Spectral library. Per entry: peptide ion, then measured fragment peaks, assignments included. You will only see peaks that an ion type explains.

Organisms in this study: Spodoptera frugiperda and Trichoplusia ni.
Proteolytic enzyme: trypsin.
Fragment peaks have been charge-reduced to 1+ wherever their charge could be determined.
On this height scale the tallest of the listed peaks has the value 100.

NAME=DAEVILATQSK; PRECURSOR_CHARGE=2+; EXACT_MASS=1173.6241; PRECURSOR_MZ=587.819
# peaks
129.1016|2% y1-H2O
147.1126|3% y1
159.0765|31% a2
173.0918|2% int AT
185.1647|3% int VI-CO
187.0715|51% b2
201.0859|2% int AE
201.1229|3% int EV-CO
213.1600|2% int VI
227.1747|2% int IL
229.1178|6% int EV
230.1145|3% int TQ
234.1453|8% y2
288.1195|6% a3
298.1039|2% b3-H2O
300.1561|3% int AEV
316.1140|93% b3
344.1938|5% y3-H2O
345.1778|7% y3-NH3
362.2040|10% y3
387.1872|7% a4
397.1711|2% b4-H2O
415.1823|38% b4
463.2510|30% y4
500.2690|2% a5
516.2776|6% y5-H2O
528.2681|8% b5
534.2894|46% y5
629.3661|3% y6-H2O
647.3734|81% y6
742.4487|3% y7-H2O
760.4581|100% y7
859.5257|41% y8
988.5723|8% y9
END
Confidence in the match: 0.99

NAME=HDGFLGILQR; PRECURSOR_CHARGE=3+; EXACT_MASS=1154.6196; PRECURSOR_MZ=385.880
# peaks
120.0802|7% F immonium
175.1192|77% y1
208.6355|5% y3 2+
242.1515|7% int LQ
253.0932|30% b2
286.1493|8% y2-NH3
303.1787|43% y2
310.1154|25% b3
399.2328|4% y3-NH3
416.2614|100% y3
429.1881|52% a4
457.1837|63% b4
529.3456|12% y4
570.2684|5% b5
586.3675|69% y5
599.2924|4% a6
627.2849|27% b6
END
Confidence in the match: 0.99

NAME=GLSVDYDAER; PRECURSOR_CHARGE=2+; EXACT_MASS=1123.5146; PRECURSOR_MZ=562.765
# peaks
136.0759|1% Y immonium
143.1181|38% a2
159.1130|19% int SV-CO
171.1131|17% b2
175.1192|7% y1
187.1079|7% int SV
240.1345|12% b3-H2O
258.1451|11% b3
302.1353|5% int SVD
304.1628|1% y2
339.2028|3% b4-H2O
358.1733|1% y3-NH3
375.1989|14% y3
394.1262|1% int DYD
490.2256|10% y4
653.2896|35% y5
750.3105|2% y6-H2O
751.2949|2% y6-NH3
768.3163|100% y6
867.3847|29% y7
936.4040|4% y8-H2O
954.4167|73% y8
END
Confidence in the match: 0.99